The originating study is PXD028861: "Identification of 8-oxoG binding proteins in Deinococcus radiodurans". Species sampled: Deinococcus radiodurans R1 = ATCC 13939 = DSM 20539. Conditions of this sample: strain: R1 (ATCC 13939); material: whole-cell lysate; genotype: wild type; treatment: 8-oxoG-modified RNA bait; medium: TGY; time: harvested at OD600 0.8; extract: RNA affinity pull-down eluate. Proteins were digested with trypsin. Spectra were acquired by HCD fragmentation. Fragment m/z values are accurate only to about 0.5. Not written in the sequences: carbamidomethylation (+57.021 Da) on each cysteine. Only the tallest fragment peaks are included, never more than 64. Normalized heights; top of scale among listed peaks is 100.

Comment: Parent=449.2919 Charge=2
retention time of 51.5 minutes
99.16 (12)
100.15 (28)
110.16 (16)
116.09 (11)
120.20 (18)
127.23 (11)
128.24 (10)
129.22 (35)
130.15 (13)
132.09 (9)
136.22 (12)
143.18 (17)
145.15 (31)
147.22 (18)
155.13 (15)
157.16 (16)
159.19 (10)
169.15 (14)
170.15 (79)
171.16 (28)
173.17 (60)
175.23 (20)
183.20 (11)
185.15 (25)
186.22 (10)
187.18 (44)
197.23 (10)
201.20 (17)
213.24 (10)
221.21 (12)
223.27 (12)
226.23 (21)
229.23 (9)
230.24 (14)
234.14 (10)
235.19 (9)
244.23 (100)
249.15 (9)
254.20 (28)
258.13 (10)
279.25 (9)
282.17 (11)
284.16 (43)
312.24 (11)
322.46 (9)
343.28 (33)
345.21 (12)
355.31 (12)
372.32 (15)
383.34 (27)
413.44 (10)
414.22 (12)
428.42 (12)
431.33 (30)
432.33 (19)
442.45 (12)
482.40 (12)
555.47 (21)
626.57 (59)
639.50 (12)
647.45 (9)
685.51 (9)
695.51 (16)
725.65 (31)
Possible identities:
1) ATVALVVPK (confident)
Elemental formula: C42H76N10O11 | Precursor error: -0.3 ppm | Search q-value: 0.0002 | Source protein: Acyl-CoA dehydrogenase (DR_1318, Q9RUR4) | Position in protein: 199-207 | Measured neutral mass: 896.569 Da | Residues the ladder does not order: A1-T2, A4-L5, V6-P8
Fragment annotation: 129.22 = y1-H2O, 145.15 = a2, 147.22 = y1, 155.13 = b2-H2O, 173.17 = b2, 226.23 = y2-H2O, 244.23 = y2 or a3, 254.20 = b3-H2O, 343.28 = y3 or b4, 442.45 = y4, 555.47 = y5 or b6, 626.57 = y6, 725.65 = y7